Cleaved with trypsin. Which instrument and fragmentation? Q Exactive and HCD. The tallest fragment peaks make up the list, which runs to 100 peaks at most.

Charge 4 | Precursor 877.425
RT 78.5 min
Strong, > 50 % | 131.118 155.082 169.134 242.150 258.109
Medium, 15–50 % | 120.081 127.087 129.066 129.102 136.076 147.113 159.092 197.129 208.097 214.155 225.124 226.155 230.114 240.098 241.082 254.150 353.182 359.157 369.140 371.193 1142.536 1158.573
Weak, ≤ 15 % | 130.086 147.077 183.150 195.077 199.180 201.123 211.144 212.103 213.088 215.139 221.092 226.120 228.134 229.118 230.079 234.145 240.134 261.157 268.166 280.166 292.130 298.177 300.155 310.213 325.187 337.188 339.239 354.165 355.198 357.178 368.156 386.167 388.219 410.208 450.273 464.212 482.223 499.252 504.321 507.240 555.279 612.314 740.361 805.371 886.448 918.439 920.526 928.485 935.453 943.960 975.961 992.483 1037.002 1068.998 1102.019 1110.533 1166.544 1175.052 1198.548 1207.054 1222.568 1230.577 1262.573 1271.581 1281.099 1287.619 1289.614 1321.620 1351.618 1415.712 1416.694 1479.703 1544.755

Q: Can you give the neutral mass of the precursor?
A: Mass (neutral) 3505.671 Da, computed as (m/z − 1.00728) × 4.

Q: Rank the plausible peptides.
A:
#1 LQEQLGPVTQEFWDNLEKETEGLREEM[Oxidation]NK, 99%

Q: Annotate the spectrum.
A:
147.113,y1 +K
261.157,y2 +N
935.453,y7
992.483,y8 +G
1222.568,y10 +TE
1351.618,y11 +E
1479.703,y12 +K
740.361,y12^2
918.439,y15^2 +NLE
975.961,y16^2 +D
1068.998,y17^2 +W
1142.536,y18^2 +F
1207.054,y19^2 +E
1321.620,y21^2 +TQ
242.150,b2 +LQ
371.193,b3 +E
499.252,b4 +Q
129.102,y1-18
130.086,y1-17
928.485,y8-64
1158.573,y10-64
1287.619,y11-64
1415.712,y12-64
1544.755,y13-64
886.448,y15-64^2
943.960,y16-64^2
1037.002,y17-64^2
1110.533,y18-64^2
1175.052,y19-64^2
1198.548,y19-17^2
1262.573,y20-17^2
1289.614,y21-64^2
225.124,b2-17
353.182,b3-18
354.165,b3-17
482.223,b4-17
214.155,a2
254.150,int(GPV)
268.166,int(LGP)
280.166,int(PVT-18)
298.177,int(PVT)
300.155,int(EGL)
355.198,int(GPVT)
357.178,int(NLE)
359.157,int(TQE)
368.156,int(QEQ-18)
386.167,int(QEQ)
555.279,int(PVTQE)
120.081,immonium F
159.092,immonium W